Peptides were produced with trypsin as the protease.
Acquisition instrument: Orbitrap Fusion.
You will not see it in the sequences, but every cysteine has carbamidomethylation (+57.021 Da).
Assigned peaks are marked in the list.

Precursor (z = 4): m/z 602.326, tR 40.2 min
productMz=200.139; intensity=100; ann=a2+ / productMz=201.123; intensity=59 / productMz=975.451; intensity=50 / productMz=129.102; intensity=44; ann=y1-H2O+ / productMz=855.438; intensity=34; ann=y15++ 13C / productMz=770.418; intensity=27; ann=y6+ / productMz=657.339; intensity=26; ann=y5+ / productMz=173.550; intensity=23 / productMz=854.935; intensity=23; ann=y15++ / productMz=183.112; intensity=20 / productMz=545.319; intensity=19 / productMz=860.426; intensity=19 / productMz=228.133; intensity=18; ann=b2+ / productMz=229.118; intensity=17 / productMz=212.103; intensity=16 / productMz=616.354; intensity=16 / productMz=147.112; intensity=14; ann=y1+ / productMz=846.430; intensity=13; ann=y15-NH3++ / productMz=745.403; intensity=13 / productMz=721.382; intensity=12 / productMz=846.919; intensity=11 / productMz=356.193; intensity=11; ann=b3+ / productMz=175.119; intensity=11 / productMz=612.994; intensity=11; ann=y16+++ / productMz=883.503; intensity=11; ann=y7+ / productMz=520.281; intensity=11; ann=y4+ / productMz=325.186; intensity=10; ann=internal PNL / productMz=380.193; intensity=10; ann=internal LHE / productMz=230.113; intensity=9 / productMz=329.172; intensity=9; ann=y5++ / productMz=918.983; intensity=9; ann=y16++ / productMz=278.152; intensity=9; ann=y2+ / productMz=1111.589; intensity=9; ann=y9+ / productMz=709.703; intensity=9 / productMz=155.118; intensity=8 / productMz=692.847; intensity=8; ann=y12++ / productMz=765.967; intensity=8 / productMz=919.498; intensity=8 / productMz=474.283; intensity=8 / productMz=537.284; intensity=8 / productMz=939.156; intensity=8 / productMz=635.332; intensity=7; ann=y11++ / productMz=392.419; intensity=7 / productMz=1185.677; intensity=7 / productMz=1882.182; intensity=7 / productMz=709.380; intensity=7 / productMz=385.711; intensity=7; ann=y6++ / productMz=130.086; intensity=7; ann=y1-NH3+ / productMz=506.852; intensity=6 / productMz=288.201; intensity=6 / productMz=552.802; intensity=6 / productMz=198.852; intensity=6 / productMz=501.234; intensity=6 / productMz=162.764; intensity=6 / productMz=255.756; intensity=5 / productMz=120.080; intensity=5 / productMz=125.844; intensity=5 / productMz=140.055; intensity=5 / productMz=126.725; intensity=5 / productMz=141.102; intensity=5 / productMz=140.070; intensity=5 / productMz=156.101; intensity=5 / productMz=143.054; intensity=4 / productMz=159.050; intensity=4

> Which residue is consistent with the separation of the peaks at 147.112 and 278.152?
The two peaks differ by 131.040; this matches methionine (M), residue mass 131.040.

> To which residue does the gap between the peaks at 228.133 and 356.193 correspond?
The spacing comes out at 128.060. That corresponds to glutamine (Q), residue mass 128.059.

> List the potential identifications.
NLQTIKPNLDSANNLLHEIMK (confidence 99%)
Likely also present: DLDDEAAWIR, 2+, precursor 602.29. Ions: y1+ 175.12, b2+ 229.12, y2+ 288.20, y3+ 474.28, y4+ 545.32, y5+ 616.35, y7+ 860.43, y8+ 975.45